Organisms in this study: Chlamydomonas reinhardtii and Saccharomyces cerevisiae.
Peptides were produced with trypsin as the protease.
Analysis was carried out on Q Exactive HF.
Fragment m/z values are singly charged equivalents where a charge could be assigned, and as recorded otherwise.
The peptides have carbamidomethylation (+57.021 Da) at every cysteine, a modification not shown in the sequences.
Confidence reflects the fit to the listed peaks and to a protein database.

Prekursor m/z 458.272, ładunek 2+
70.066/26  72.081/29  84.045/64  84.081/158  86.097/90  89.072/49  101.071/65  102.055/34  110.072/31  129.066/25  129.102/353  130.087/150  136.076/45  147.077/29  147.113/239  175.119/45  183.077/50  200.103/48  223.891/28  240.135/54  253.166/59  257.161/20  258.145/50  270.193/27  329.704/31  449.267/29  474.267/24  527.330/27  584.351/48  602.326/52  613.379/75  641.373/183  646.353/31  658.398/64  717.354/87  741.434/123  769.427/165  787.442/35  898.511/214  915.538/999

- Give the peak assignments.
  147.113 = y1, 646.353 = y7, 270.193 = b2, 527.330 = b5, 584.351 = b6, 641.373 = b7, 769.427 = b8, 129.102 = y1-H2O, 130.087 = y1-NH3, 257.161 = y2-H2O, 258.145 = y2-NH3, 253.166 = b2-NH3, 613.379 = a7, 741.434 = a8, 449.267 = p-H2O++, 915.538 = p, 84.045 = Imm-Q-NH3, 84.081 = Imm-K-NH3, 86.097 = Imm-L/I, 101.071 = Imm-Q

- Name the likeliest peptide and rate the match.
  {"IRGLSGGQK": 0.99}

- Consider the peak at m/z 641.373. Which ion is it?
  What appears at m/z 641.373 is b7, namely the first 7 residues (IRGLSGG), charge 1+.

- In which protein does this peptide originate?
  Elongation factor 3A (YEF3, P16521, Saccharomyces cerevisiae), residues 894 to 902 (not unique: other genes encoding it, 3).

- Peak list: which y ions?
  y1 and y7.

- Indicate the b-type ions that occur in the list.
  b2, b5, b6, b7 and b8.